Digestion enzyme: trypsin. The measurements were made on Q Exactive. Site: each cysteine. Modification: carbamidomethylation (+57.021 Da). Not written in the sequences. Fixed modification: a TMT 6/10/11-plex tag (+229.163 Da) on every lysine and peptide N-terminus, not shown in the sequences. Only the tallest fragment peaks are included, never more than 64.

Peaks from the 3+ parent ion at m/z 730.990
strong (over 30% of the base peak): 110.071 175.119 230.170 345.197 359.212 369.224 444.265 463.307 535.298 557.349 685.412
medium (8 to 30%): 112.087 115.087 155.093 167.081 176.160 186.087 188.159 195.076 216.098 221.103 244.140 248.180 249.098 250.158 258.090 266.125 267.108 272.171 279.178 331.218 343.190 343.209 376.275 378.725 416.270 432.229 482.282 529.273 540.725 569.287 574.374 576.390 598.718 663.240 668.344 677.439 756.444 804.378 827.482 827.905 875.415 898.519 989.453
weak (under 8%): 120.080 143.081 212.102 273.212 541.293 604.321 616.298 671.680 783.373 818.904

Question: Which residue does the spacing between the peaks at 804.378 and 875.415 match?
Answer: The match is alanine (A): gap 71.037, residue mass 71.037.

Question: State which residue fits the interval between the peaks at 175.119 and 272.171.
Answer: The match is proline (P): gap 97.052, residue mass 97.053.

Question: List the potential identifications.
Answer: EPCTSANVFRS(+79.97)PS(+79.97)PPR [confident, 99%]

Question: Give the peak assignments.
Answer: tag ion 230.170 | b1+ 359.212 | y1+ 175.119 | y5-H3PO4+ 535.298 | y3+ 369.224 | a1+ 331.218 | immonium R-NH3 112.087 | b7+ 989.453 | y2+ 272.171 | b5+ 804.378 | b6+ 875.415 | b3+ 616.298 | immonium F 120.080

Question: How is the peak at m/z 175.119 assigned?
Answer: The peak at m/z 175.119 is y1+: the last residue (R), charge 1+.

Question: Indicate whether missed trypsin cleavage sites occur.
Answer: 1 missed: after R10.